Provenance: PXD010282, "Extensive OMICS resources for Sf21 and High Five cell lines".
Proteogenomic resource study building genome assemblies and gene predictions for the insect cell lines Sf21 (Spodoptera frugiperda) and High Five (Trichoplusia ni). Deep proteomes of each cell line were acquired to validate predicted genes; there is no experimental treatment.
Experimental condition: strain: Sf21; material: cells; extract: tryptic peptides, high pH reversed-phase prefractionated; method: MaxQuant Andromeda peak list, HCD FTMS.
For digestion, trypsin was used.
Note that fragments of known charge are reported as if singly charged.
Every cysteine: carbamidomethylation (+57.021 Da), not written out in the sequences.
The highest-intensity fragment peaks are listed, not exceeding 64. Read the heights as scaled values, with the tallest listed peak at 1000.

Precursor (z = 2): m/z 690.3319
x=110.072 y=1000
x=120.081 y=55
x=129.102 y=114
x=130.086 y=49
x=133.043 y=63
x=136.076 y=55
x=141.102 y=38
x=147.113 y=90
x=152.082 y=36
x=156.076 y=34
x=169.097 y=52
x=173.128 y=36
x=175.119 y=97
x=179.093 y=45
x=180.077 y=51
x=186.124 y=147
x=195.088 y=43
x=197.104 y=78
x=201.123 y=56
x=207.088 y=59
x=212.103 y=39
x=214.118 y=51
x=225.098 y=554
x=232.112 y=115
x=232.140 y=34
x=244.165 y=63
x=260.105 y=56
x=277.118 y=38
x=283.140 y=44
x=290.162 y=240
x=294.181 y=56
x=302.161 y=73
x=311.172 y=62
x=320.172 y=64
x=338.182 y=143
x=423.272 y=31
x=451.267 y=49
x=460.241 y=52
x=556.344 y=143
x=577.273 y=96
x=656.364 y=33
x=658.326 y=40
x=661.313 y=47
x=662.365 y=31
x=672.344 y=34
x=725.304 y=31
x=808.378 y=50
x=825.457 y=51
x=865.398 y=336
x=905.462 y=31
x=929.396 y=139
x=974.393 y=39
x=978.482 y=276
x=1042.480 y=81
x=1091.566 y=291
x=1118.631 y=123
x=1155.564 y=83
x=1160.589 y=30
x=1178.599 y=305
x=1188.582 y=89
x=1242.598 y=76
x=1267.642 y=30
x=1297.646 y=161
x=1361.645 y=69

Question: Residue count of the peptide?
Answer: A total of 12 residues.

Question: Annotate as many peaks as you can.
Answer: 175.119 y1 +R, 232.140 y2 +G, 725.304 y6, 929.396 y8 +GF, 1042.480 y9 +L, 1155.564 y10 +L, 1242.598 y11 +S, 225.098 b2 +HS, 338.182 b3 +L, 451.267 b4 +L, 808.378 y7-CH4SO, 865.398 y8-CH4SO, 978.482 y9-CH4SO, 1091.566 y10-CH4SO, 1178.599 y11-CH4SO, 207.088 b2-H2O, 320.172 b3-H2O, 197.104 a2, 423.272 a4, 110.072 imm H, 120.081 imm F, 133.043 imm C(cam)

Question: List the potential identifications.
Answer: HSLLGFCSM[+15.9949]VGR
Reliability: high, 99%

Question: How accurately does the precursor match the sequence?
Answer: By calculation the m/z is 690.3316, which means an error of +0.5 ppm.

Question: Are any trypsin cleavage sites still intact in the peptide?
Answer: There are none.

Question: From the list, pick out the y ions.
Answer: y1, y2, y6, y8, y9, y10 and y11.

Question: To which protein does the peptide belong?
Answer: SFRICE_030461 (SFRICE_030461, A0A2H1VA76, Spodoptera frugiperda), residues 471 to 482 (shared; other genes: 2).